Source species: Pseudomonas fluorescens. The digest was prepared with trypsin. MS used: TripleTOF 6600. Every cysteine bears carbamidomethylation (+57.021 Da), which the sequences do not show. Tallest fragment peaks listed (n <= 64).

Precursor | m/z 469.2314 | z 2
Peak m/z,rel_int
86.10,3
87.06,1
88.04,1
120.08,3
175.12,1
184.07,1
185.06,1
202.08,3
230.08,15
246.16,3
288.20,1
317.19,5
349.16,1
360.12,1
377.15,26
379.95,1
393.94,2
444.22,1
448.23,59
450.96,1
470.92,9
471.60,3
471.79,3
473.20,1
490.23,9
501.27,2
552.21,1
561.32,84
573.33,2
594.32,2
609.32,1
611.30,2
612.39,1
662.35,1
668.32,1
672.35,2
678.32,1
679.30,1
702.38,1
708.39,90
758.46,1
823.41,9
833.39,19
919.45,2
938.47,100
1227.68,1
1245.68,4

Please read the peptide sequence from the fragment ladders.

The precursor ion (m/z 469.2314, charge 2+) has a neutral mass of 936.448 Da.

We read the y series from the C-terminus, starting from water plus a proton (19.018):
y1 175.12: +156.10 = R
y2 246.16: +71.04 = A
y3 317.19: +71.03 = A
y4 448.23: +131.04 = M
y5 561.32: +113.09 = L/I
y6 708.39: +147.07 = F
y7 823.41: +115.02 = D
MH+ - last y ion: 114.05 = N

The b series goes from the N-terminus, and its starting value is a proton (1.007):
b2 230.08: +229.07 = a gap that could be D + N
b3 377.15: +147.07 = F
b4 490.23: +113.08 = L/I

NDFIMAAR, calculated mass 936.449 Da, is the peptide that was matched. Note that the steps do not separate L from I.

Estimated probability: 0.99
Assigned peaks: 86.10 [immonium L/I], 87.06 [a_1], 88.04 [immonium D], 120.08 [immonium F], 175.12 [y_1], 202.08 [a_2], 230.08 [b_2], 246.16 [y_2], 317.19 [y_3], 360.12 [b_3-NH3], 377.15 [b_3], 448.23 [y_4], 473.20 [b_4-NH3], 490.23 [b_4], 561.32 [y_5], 708.39 [y_6], 823.41 [y_7]